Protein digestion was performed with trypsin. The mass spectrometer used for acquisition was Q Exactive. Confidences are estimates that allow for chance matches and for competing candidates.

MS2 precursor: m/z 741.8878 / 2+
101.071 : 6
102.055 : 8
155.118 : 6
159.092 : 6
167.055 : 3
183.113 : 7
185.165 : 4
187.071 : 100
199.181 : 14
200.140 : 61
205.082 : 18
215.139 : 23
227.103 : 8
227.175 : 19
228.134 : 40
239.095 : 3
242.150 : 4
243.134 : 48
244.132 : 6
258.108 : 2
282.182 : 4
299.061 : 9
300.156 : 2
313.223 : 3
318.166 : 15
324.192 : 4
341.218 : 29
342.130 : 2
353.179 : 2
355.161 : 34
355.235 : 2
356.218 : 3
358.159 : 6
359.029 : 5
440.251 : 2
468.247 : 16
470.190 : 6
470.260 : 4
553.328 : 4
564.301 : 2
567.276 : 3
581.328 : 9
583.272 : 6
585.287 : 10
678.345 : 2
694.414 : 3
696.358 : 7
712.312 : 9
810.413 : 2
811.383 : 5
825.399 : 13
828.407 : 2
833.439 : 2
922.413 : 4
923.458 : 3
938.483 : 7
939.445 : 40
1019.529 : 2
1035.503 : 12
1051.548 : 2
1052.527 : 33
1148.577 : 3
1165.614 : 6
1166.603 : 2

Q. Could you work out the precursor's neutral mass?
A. 1481.761 Da, from (m/z − 1.00728) × 2.

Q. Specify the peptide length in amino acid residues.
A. A total of 13 residues.

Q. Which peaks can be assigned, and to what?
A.
205.082	y2 +EG
318.166	y3 +L
228.134	b2 +NL
341.218	b3 +L
470.260	b4 +E
585.287	b5 +D
811.383	b7 +PE
939.445	b8 +Q
1052.527	b9 +L
1165.614	b10 +L
187.071	y2-18
300.156	y3-18
324.192	b3-17
567.276	b5-18
922.413	b8-17
1035.503	b9-17
1148.577	b10-17
200.140	a2
313.223	a3
199.181	internal LL-28
215.139	internal LE-28
227.103	internal PE
227.175	internal LL
242.150	internal QL
243.134	internal LE
258.108	internal EQ
342.130	internal EDP
355.161	internal PEQ
355.235	internal QLL
356.218	internal LLE
358.159	internal LED
468.247	internal PEQL
470.190	internal DPEQ
581.328	internal PEQLL
694.414	internal PEQLLL
101.071	Q immonium
102.055	E immonium

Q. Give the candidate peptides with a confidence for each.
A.
#1 NLLEDPEQLLLEG (confidence 99%)

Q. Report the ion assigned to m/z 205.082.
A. The peak at m/z 205.082 belongs to y2, i.e. the last 2 residues (EG), charge 1+.